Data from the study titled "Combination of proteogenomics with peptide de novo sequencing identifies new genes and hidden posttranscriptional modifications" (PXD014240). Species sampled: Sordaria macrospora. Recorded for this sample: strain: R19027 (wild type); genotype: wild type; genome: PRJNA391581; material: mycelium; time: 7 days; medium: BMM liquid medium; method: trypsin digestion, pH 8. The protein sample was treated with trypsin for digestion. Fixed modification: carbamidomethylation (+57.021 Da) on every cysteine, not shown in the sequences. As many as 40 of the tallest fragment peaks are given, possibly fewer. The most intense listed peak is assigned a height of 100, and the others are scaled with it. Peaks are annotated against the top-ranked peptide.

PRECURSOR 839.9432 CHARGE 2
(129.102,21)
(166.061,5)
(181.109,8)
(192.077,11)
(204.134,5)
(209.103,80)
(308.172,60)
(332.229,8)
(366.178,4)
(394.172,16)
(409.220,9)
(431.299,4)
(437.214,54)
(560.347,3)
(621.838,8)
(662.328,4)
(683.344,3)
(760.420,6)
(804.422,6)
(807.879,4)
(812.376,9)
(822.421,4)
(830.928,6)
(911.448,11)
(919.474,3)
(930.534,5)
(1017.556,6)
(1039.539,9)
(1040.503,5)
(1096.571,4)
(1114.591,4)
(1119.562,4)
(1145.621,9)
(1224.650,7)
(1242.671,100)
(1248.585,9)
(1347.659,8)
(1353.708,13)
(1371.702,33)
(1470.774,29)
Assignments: y1-H2O at 129.102 | a2 at 181.109 | y2 at 204.134 | b2 at 209.103 | b3 at 308.172 | y3 at 332.229 | b8-H2O++ at 366.178 | a4 at 409.220 | y4 at 431.299 | b4 at 437.214 | y5 at 560.347 | y13++ at 621.838 | b7 at 662.328 | y7 at 760.420 | y16++ at 804.422 | p-H2O++ at 830.928 | b10 at 919.474 | y9 at 930.534 | y10 at 1017.556 | y12 at 1145.621 | y13-H2O at 1224.650 | y13 at 1242.671 | b13 at 1248.585 | b14 at 1347.659 | y14-H2O at 1353.708 | y14 at 1371.702 | y15 at 1470.774
First choice: AHVEPGASGLAEEVKGK, confident, 99%
PTMs: none
Chemical formula: C72H119N21O25
Theoretical neutral mass: 1677.8686 Da
Precursor error: +1.9 ppm
Cleavages seen: 12 of 16
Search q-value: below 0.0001
Precursor neutral mass: 1677.872 Da
Residues the ladder does not order: G6-A7, G9-L10, A11-E12, G16-K17